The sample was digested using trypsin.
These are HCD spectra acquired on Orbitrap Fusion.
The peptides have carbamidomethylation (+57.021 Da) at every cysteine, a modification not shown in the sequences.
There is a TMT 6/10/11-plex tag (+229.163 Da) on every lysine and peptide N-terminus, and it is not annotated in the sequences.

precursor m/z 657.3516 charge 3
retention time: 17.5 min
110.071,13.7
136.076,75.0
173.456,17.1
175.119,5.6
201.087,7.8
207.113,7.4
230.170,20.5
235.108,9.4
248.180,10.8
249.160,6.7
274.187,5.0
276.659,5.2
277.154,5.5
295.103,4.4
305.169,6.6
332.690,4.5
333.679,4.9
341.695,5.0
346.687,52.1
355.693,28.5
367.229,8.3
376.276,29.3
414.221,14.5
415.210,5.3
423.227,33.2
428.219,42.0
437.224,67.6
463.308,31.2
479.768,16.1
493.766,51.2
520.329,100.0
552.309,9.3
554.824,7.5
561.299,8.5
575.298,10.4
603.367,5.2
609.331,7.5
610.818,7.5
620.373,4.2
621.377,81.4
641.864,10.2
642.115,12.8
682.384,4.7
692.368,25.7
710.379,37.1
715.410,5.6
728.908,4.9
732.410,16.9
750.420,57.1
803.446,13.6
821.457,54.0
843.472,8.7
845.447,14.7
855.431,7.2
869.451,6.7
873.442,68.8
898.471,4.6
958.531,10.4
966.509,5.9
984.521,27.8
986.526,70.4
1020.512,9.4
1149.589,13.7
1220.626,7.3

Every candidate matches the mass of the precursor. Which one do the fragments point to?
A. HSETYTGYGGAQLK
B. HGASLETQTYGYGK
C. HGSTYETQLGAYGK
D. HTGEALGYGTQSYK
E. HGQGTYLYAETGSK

Pick E, HGQGTYLYAETGSK. Matching b and y ions: 2 for A, 2 for B, 2 for C, 2 for D and 22 for E.

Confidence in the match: 0.99
Assignments: 110.071 is immonium H; 136.076 is immonium Y; 201.087 is AE internal; 207.113 is YA-CO internal; 230.170 is intact tag; 235.108 is YA internal; 249.160 is YL-CO internal; 276.659 is b3++; 277.154 is YL internal; 305.169 is b4++; 346.687 is b5-H2O++; 355.693 is b5++; 367.229 is b1; 376.276 is y1; 428.219 is b6-H2O++; 437.224 is b6++; 463.308 is y2; 493.766 is b7++; 520.329 is y3; 552.309 is b3; 575.298 is b8++; 603.367 is y4-H2O; 609.331 is b4; 610.818 is b9++; 621.377 is y4; 682.384 is a5; 692.368 is b5-H2O; 710.379 is b5; 732.410 is y5-H2O; 750.420 is y5; 803.446 is y6-H2O; 821.457 is y6; 845.447 is a6; 855.431 is b6-H2O; 873.442 is b6; 958.531 is a7; 966.509 is y7-H2O; 984.521 is y7; 986.526 is b7; 1149.589 is b8; 1220.626 is b9